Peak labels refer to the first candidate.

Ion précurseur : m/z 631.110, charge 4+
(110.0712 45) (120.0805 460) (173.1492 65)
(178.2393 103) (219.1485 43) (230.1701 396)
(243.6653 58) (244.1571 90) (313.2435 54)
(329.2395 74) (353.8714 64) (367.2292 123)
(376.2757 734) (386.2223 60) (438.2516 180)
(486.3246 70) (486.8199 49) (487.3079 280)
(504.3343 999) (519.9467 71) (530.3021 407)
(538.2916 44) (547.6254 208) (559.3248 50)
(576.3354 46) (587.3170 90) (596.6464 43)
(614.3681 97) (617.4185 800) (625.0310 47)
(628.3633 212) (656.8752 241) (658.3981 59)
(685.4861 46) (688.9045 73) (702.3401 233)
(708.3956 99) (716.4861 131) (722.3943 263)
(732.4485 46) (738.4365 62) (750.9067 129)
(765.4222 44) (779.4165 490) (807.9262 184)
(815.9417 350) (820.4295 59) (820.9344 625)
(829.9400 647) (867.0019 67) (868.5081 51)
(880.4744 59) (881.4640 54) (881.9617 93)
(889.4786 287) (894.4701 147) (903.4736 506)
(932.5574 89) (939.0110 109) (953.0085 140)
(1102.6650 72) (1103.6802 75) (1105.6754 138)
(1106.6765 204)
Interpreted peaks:
- 376.2757: y1 +K[+229.1629]
- 504.3343: y2 +Q
- 617.4185: y3 +I
- 716.4861: y4 +V
- 367.2292: b1 +[+229.1629]-H
- 587.3170: b3 +YG
- 702.3401: b4 +D
- 353.8714: b5^3 +K[+229.1629]
- 386.2223: b6^3 +P
- 628.3633: b7^2 +V
- 656.8752: b8^2 +G
- 438.2516: b8^3
- 722.3943: b9^2 +M
- 750.9067: b10^2 +G
- 779.4165: b11^2 +G
- 519.9467: b11^3
- 829.9400: b12^2 +T
- 903.4736: b13^2 +F
- 953.0085: b14^2 +V
- 486.3246: y2-H2O
- 487.3079: y2-NH3
- 244.1571: y2-NH3^2
- 820.9344: b12-H2O^2
- 894.4701: b13-H2O^2
- 559.3248: a3
- 110.0712: imm H
- 120.0805: imm F
- 230.1701: intact tag
Ranking:
1) [+229.1629]-HYGDK[+229.1629]PVGMGGTFVIQK[+229.1629] (prob. 98%)
Calculated mass: 2520.4131 Da
Backbone bonds with an ion: 15 of 16
Protein: Chromosome 11 open reading frame 54 (CD1H11orf54, A0ABI7XIT2)
Location: 178-194
Measured neutral mass: 2520.411 Da

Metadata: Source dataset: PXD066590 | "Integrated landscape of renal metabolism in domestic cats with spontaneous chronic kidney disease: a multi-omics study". Sample organism: Felis catus. Tissue bead-beaten in RIPA, spiked with beta-lactoglobulin, reduced, alkylated, acetone precipitated, trypsin/Lys-C digested, TMT 6-plex labelled, pooled, RP and SCX cleaned; nanoLC-MS/MS on Orbitrap Fusion Lumos, three injections per TMT set. Experimental condition: material: kidney medulla. Proteins were digested with trypsin. The data come from Orbitrap Fusion Lumos.